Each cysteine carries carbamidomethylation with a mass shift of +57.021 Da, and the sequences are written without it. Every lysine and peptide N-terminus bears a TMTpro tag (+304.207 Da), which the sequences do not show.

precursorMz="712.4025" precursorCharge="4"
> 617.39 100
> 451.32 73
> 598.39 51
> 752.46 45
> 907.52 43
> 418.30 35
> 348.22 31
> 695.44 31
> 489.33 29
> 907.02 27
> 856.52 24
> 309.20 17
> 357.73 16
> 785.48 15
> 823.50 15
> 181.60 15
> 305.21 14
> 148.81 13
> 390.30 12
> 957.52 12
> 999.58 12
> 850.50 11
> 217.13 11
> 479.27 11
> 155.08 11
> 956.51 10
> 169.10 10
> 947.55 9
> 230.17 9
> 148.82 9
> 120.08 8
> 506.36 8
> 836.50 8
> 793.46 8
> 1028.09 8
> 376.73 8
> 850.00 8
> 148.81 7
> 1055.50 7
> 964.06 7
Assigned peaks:
451.32  y1
598.39  y2
695.44  y3
348.22  y3 2+
752.46  y4
376.73  y4 2+
823.50  y5
418.30  b1
489.33  b2
617.39  b3
785.48  b5
856.52  b6
793.46  b14-H3PO4 2+
850.00  b15-H3PO4 2+
907.02  b16-H3PO4 2+
390.30  a1
155.08  internal GP
169.10  internal PA
120.08  immonium F
305.21  intact tag
850.50  b15-H3PO4 2+ M+1
907.52  b16-H3PO4 2+ M+1
Best candidate: IAQPAAPPARPAS(+79.97)ALNLAGPFK
Confidence: 0.99
Modified residues: phosphorylation on S13
Precursor mass error: -2.0 ppm
Share of listed intensity explained: 76%
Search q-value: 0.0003
Source protein: Synaptopodin-2 (Synpo2, Q91YE8)
Protein positions: 801-822
Precursor neutral mass: 2845.581 Da
Residues the ladder does not order: P4-A5, P7-L17

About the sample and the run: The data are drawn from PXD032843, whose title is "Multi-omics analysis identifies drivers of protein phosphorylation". Derived from Mus musculus. The sample: strain: Collaborative Cross strains (mixed in multiplex); material: heart; treatment: fasted 6 hours; extract: Fe-NTA phosphopeptide enrichment; multiplexed samples: male and female mice of 58 Collaborative Cross strains plus pooled reference. The digest was prepared with trypsin. The spectra were recorded with HCD fragmentation.